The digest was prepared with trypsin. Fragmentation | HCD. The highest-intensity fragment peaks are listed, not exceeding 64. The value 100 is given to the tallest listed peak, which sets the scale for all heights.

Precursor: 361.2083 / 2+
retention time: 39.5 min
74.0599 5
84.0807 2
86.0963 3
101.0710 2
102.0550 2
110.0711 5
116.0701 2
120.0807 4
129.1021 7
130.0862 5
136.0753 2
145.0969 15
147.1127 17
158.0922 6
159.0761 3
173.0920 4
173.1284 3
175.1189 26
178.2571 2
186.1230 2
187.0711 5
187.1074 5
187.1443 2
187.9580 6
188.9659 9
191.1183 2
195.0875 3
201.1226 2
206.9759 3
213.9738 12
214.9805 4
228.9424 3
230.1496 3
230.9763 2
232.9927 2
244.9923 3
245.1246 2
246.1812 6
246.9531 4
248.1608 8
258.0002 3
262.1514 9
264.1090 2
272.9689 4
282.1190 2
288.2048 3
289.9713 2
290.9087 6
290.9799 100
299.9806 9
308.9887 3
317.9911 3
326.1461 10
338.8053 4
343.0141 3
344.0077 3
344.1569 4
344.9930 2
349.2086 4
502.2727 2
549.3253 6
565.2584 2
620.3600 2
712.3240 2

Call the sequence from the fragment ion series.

Charge 2+ and m/z 361.2083 put the neutral mass of the precursor at 720.402 Da.

y ladder, starting at 19.018 for water plus a proton, read from the C-terminus:
y1 147.1127: +128.0949 = K
y2 248.1608: +101.0481 = T
y3 349.2086: +101.0478 = T
y5 549.3253: +200.1167 = possibly L/I + S, or T + V
y6 620.3600: +71.0347 = A
Between the last y ion and the whole peptide (MH+): 101.05 = T

From these steps alone: TA[gap 200.1167]TTK.

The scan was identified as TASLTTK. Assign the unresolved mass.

SL weighs 200.116, for the gap of 200.1167.
Its calculated mass is 720.402 Da, and the precursor gives 720.402.

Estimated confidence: firm
Fragment annotation: 147.11 -> y1 | 248.16 -> y2 | 349.21 -> y3 | 549.33 -> y5 | 620.36 -> y6 | 173.09 -> b2 | 129.10 -> y1-H2O | 130.09 -> y1-NH3 | 230.15 -> y2-H2O | 74.06 -> a1 | 145.10 -> a2 | 84.08 -> Imm-K-NH3 | 86.10 -> Imm-L/I